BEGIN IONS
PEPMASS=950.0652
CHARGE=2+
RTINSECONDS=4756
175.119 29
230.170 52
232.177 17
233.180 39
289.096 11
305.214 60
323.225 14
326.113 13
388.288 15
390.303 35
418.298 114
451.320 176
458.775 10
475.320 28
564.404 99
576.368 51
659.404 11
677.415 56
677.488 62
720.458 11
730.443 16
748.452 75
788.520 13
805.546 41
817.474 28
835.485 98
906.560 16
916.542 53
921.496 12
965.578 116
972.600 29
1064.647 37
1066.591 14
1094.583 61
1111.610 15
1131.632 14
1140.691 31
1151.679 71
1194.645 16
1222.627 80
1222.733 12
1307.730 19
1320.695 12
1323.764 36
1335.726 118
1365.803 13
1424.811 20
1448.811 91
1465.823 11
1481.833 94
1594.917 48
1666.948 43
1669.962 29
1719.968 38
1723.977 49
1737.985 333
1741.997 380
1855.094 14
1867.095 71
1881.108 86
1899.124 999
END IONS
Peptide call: (tmtpro)-LGTTASVC(cam)QLLK(tmtpro) - high, 99%
Theoretical neutral mass: 1898.1156 Da
Precursor error: +0.1 ppm
Matched intensity: 64%
Backbone bonds with an ion: 11 of 11
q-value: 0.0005
Source protein: EMAP like 2 (Eml2, A0A8L2QPN8)
Protein's organism: Rattus norvegicus
Order taken from the database: none
Marked peaks:
305.21 → tag ion
390.30 → a1
418.30 → b1
451.32 → y1
475.32 → b2
564.40 → y2
576.37 → b3
659.40 → b4-18
677.42 → b4
677.49 → y3
720.46 → a5
730.44 → b5-18
748.45 → b5
788.52 → y4-17
805.55 → y4
817.47 → b6-18
835.49 → b6
916.54 → b7-18
965.58 → y5
1064.65 → y6
1066.59 → a8
1094.58 → b8
1151.68 → y7
1307.73 → a10
1323.76 → y9
1335.73 → b10
1424.81 → y10
1448.81 → b11
1481.83 → y11
1899.12 → prec

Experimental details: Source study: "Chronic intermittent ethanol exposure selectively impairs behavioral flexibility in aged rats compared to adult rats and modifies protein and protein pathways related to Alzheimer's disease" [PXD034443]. Species of origin: Rattus norvegicus. Experimental condition: material: hippocampus; time: aged (70 weeks old at start); tmt mix: ethanol gavage and water gavage rats; fraction: 5. Digestion of the proteins employed trypsin. Recorded on Q Exactive HF.